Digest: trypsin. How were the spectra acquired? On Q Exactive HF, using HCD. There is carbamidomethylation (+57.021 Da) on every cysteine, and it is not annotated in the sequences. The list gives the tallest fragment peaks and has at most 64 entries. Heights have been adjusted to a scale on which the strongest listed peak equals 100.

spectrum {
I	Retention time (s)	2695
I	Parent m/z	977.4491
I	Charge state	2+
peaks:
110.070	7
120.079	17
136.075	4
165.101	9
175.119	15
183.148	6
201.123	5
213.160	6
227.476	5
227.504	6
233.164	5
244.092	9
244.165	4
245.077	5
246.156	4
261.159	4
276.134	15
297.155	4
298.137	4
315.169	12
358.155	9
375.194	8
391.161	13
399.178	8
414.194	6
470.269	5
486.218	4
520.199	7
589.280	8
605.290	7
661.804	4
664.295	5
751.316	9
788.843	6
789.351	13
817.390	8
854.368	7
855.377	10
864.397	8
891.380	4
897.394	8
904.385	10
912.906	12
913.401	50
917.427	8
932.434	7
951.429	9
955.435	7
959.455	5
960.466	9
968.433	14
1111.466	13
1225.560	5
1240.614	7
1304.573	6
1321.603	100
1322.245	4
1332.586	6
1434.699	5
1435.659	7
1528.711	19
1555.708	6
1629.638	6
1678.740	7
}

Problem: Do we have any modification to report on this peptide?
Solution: No modification to report.

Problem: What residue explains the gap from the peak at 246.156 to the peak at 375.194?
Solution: The separation is 129.038, consistent with glutamate (E) at residue mass 129.043.

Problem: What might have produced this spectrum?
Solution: FQDELPLCSLSSSDEAR
P(correct): 99%
Close rivals: none

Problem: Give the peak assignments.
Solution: 175.119: y1; 246.156: y2; 375.194: y3; 664.295: y6; 751.316: y7; 864.397: y8; 951.429: y9; 1111.466: y10; 1321.603: y12; 1434.699: y13; 1678.740: y15; 276.134: b2; 391.161: b3; 520.199: b4; 1304.573: y12-NH3; 968.433: precursor-H2O(2+); 201.123: int. SL; 244.092: int. QD; 245.077: int. DE; 486.218: int. QDEL; 120.079: imm. F